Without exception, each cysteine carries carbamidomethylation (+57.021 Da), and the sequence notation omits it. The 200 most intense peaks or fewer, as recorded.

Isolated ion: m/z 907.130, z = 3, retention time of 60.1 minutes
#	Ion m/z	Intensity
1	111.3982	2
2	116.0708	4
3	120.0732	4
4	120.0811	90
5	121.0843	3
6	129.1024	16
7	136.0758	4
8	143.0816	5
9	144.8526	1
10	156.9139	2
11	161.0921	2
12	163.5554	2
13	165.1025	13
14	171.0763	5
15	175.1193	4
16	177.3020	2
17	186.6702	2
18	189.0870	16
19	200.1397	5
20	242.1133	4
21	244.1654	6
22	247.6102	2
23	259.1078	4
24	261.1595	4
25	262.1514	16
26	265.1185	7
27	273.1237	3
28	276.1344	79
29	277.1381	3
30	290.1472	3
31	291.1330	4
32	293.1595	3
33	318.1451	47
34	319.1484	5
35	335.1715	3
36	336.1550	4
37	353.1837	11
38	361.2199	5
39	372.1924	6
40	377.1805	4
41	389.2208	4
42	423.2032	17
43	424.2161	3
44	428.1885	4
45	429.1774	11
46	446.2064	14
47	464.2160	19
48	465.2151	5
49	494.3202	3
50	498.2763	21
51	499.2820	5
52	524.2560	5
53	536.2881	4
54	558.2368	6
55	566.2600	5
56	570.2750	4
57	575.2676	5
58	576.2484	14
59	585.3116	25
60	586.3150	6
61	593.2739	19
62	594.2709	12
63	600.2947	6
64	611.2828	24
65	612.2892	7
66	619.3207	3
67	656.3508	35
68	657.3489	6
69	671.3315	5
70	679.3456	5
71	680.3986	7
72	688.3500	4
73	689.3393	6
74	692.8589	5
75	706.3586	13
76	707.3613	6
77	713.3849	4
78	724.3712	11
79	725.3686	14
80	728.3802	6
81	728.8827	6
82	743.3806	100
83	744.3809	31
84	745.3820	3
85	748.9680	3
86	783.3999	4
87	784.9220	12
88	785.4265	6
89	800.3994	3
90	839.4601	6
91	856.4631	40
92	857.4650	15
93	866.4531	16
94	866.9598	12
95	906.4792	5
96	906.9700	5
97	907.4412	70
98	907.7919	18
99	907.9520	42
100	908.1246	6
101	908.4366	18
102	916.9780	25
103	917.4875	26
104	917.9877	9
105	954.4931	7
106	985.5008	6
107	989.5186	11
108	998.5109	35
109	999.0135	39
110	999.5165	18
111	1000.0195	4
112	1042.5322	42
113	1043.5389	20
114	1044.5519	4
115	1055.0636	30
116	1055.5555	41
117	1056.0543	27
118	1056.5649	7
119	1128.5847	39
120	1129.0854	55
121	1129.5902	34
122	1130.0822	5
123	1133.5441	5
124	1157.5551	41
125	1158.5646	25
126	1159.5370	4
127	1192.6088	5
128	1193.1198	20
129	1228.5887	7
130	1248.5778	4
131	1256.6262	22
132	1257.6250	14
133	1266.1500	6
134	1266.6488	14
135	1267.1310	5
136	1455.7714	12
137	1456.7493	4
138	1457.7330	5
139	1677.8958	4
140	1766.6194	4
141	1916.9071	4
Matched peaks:
  175.1193 y1
  262.1514 y2
  361.2199 y3
  498.2763 y4
  585.3116 y5
  293.1595 y5(2+)
  656.3508 y6
  743.3806 y7
  372.1924 y7(2+)
  856.4631 y8
  985.5008 y9
  1042.5322 y10
  1157.5551 y11
  1256.6262 y12
  692.8589 y13(2+)
  1455.7714 y14
  728.3802 y14(2+)
  784.9220 y15(2+)
  866.4531 y16(2+)
  916.9780 y17(2+)
  998.5109 y18(2+)
  1055.0636 y19(2+)
  1128.5847 y20(2+)
  1192.6088 y21(2+)
  1266.1500 y22(2+)
  189.0870 b2
  336.1550 b3
  464.2160 b4
  611.2828 b5
  724.3712 b6
  725.3686 y7-H2O
  570.2750 y11-H2O(2+)
  989.5186 y18-H2O(2+)
  171.0763 b2-H2O
  318.1451 b3-H2O
  446.2064 b4-H2O
  593.2739 b5-H2O
  706.3586 b6-H2O
  1133.5441 b9-H2O
  161.0921 a2
  200.1397 internal AK
  261.1595 internal FL
  265.1185 internal YT
  276.1344 internal FQ
  377.1805 internal TFQ
  389.2208 internal QFL
  423.2032 internal FQF
  536.2881 internal FQFL
  120.0811 F immonium
  136.0758 Y immonium
  121.0843 F immonium iso1
  277.1381 internal FQ iso1
  319.1484 b3-H2O iso1
  465.2151 b4 iso1
  499.2820 y4 iso1
  586.3150 y5 iso1
  612.2892 b5 iso1
  657.3489 y6 iso1
  707.3613 b6-H2O iso1
  728.8827 y14(2+) iso1
  744.3809 y7 iso1
  745.3820 y7 iso2
  785.4265 y15(2+) iso1
  857.4650 y8 iso1
  866.9598 y16(2+) iso1
  917.4875 y17(2+) iso1
  917.9877 y17(2+) iso2
  999.0135 y18(2+) iso1
  999.5165 y18(2+) iso2
  1000.0195 y18(2+) iso3
  1043.5389 y10 iso1
  1129.0854 y20(2+) iso1
  1129.5902 y20(2+) iso2
  1130.0822 y20(2+) iso3
  1158.5646 y11 iso1
  1257.6250 y12 iso1
  1266.6488 y22(2+) iso1
Rank 1: STFQFLYTYIAKVDGEISASHVSR
Certainty: secure
Not ruled out: none found
Chemical formula: C124H187N31O38
Monoisotopic mass: 2718.3653 Da
Intensity explained: 72%
Protein match: Ropporin-1A (ROPN1, Q9HAT0)
Protein's organism: Homo sapiens

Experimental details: This sample is of Homo sapiens origin. Spectra were acquired by HCD fragmentation.